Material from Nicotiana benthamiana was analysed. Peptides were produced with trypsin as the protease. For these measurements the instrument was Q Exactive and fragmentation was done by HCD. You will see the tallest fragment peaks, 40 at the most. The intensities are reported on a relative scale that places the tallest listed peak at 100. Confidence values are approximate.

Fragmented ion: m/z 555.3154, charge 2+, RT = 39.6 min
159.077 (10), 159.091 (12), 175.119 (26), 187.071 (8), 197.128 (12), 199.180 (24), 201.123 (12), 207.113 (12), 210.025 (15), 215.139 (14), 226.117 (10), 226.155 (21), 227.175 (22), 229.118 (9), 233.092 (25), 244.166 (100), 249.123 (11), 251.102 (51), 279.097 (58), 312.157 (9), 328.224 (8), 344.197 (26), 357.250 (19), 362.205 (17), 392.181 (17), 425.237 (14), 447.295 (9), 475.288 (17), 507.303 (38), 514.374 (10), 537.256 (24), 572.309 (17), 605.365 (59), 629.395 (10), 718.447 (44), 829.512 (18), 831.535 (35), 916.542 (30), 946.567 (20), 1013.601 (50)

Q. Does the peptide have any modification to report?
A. No modifications to list.

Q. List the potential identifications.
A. YDIITFLPK
Match probability: 0.99

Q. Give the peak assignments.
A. 197.13 internal-IT-H2O, 199.18 internal-II-CO, 201.12 internal-DI-CO, 215.14 internal-IT, 226.16 y2-H2O+, 227.18 internal-II, 229.12 internal-DI, 244.17 y2+, 249.12 internal-TF, 251.10 a2+, 279.10 b2+, 328.22 internal-IIT, 344.20 internal-ITF-H2O, 357.25 y3+, 362.21 internal-ITF, 392.18 b3+, 475.29 internal-IITF, 605.37 y5+, 718.45 y6+, 831.54 y7+, 946.57 y8+

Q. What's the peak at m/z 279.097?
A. Ion: b2+. m/z: 279.097. Corresponds to the first 2 residues (YD), charge 1+.

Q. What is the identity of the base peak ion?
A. The signal at m/z 244.166 corresponds to y2+, namely the last 2 residues (PK), charge 1+.